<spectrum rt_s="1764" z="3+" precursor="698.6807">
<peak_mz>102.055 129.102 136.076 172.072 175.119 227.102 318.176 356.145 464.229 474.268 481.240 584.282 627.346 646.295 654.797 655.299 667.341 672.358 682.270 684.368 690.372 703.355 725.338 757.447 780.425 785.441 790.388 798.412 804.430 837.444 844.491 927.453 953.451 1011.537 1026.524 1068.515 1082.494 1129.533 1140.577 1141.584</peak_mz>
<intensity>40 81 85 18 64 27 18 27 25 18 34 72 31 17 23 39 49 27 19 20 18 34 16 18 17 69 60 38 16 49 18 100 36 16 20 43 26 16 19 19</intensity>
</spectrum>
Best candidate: RLDLEGNEVCQGISVYGNK
Estimated probability: 0.99
Modifications: none; Precursor error: -0.4 ppm; Explained intensity: 51%; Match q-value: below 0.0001; Protein's organism: Akkermansia muciniphila; Measured neutral mass: 2093.020 Da
Peaks accounted for: {"102.055": "Imm-E", "129.102": "y1-H2O", "136.076": "Imm-Y", "172.072": "internal GN", "318.176": "y3", "464.229": "b8 2+", "481.240": "y4", "627.346": "b5", "667.341": "y6", "684.368": "b6", "725.338": "y14-H2O 2+", "780.425": "y7", "798.412": "b7", "837.444": "y8", "927.453": "b8", "1026.524": "b9", "1068.515": "y10", "1129.533": "b10"}

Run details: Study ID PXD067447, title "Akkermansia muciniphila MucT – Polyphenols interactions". Sample species: Akkermansia muciniphila ATCC BAA-835. Sample details: strain: MucT (ATCC BAA-835); material: cells; medium: basal medium; treatment: vehicle control; time: 12 h. Cleaved with trypsin. The mass spectrometer used was Orbitrap Exploris 480, with HCD as the fragmentation method.